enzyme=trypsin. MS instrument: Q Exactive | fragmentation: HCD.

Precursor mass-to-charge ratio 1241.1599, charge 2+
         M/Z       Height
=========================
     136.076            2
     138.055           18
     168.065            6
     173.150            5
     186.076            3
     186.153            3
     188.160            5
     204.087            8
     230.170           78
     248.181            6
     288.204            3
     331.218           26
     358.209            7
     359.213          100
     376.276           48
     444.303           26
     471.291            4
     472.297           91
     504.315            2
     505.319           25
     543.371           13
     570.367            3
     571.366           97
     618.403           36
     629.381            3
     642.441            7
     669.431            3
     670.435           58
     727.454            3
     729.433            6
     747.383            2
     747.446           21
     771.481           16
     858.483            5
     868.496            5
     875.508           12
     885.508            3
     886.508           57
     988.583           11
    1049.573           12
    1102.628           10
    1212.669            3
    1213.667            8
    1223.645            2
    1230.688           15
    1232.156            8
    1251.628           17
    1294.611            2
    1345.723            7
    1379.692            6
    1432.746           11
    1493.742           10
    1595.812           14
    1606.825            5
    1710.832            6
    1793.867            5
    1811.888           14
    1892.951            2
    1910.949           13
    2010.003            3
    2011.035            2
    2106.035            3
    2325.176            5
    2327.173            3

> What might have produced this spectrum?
{"[TMT6plex]-EIVVTDYSDQNLQELEK[TMT6plex]": "almost certain"}

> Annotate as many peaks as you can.
136.08  immonium Y
230.17  cleaved tag
331.22  a1
359.21  b1
376.28  y1
444.30  a2
472.30  b2
505.32  y2
543.37  a3
571.37  b3
618.40  y3
642.44  a4
670.44  b4
729.43  y4-18
747.45  y4
771.48  b5
858.48  y5-17
868.50  b6-18
875.51  y5
886.51  b6
988.58  y6
1049.57  b7
1102.63  y7
1212.67  y8-18
1213.67  y8-17
1230.69  y8
1232.16  precursor-18^2+
1251.63  b9
1345.72  y9
1379.69  b10
1432.75  y10
1493.74  b11
1595.81  y11
1606.83  b12
1710.83  y12
1793.87  y13-18
1811.89  y13
1892.95  y14-18
1910.95  y14
2106.04  b16

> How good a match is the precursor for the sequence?
The calculated value is m/z 1241.1599, and the resulting error is 0.0 ppm.

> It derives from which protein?
Nicotinamide N-methyltransferase (NNMT, P40261), residues 80 to 96.